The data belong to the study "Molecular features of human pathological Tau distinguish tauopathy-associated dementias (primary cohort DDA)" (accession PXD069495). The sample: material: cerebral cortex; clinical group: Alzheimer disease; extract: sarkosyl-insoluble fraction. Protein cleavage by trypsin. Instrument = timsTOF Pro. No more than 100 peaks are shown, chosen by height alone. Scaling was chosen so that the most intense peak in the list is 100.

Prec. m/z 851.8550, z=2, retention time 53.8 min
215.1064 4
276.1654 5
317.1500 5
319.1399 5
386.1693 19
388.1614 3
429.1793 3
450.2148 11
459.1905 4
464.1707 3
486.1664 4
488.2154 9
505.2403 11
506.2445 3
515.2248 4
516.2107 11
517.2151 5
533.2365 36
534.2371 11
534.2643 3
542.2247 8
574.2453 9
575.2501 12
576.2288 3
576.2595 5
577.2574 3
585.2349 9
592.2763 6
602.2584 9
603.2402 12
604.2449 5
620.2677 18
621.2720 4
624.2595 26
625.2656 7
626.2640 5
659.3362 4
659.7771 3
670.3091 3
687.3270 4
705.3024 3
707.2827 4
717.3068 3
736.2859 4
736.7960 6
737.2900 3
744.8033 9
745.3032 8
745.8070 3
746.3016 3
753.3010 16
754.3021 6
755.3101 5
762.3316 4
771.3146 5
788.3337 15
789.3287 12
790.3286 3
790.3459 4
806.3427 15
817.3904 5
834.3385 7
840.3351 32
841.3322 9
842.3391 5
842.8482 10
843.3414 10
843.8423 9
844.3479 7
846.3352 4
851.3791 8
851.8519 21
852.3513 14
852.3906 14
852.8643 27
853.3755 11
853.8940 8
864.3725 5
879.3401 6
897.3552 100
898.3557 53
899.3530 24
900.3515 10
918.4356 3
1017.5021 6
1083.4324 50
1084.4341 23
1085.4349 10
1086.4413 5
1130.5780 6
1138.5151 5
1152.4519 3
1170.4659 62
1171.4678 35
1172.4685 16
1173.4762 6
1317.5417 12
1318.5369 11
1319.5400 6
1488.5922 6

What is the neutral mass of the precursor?
1701.695 Da [(m/z − 1.00728) × 2].

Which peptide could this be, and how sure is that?
DVGNFSWGSEC[Propionamide]C[Propionamide]TR
Certainty: 99%
Next best: nothing close

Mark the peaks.
276.17 is y2 +TR, 450.21 is y3 +C[Propionamide], 624.26 is y4 +C[Propionamide], 753.30 is y5 +E, 840.34 is y6 +S, 897.36 is y7 +G, 1083.43 is y8 +W, 542.22 is y8++, 1170.47 is y9 +S, 1317.54 is y10 +F, 1488.59 is y12 +GN, 744.80 is y12++, 215.11 is b2 +DV, 386.17 is b4 +GN, 533.24 is b5 +F, 620.27 is b6 +S, 806.34 is b7 +W, 736.29 is y5-NH3, 879.34 is y7-H2O, 1152.45 is y9-H2O, 707.28 is y11-H2O++, 515.22 is b5-H2O, 516.21 is b5-NH3, 602.26 is b6-H2O, 603.24 is b6-NH3, 788.33 is b7-H2O, 846.34 is b8-NH3, 505.24 is a5, 592.28 is a6, 842.85 is prec-H2O++, 851.85 is prec++, 319.14 is internal GNF, 506.24 is a5 iso1, 517.22 is b5-NH3 iso1, 534.24 is b5 iso1, 604.24 is b6-NH3 iso1, 621.27 is b6 iso1, 625.27 is y4 iso1, 626.26 is y4 iso2, 737.29 is y5-NH3 iso1, 745.30 is y12++ iso1, 745.81 is y12++ iso2, 754.30 is y5 iso1, 755.31 is y5 iso2, 841.33 is y6 iso1, 842.34 is y6 iso2, 852.35 is prec++ iso1, 898.36 is y7 iso1, 899.35 is y7 iso2, 900.35 is y7 iso3, 1084.43 is y8 iso1, 1085.43 is y8 iso2, 1086.44 is y8 iso3, 1171.47 is y9 iso1, 1172.47 is y9 iso2, 1173.48 is y9 iso3, 1318.54 is y10 iso1, 1319.54 is y10 iso2

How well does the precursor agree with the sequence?
With a calculated m/z of 851.8510, the error comes to +4.6 ppm.

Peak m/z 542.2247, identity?
What appears at m/z 542.2247 is y8++, namely the last 8 residues (WGSECCTR), charge 2+.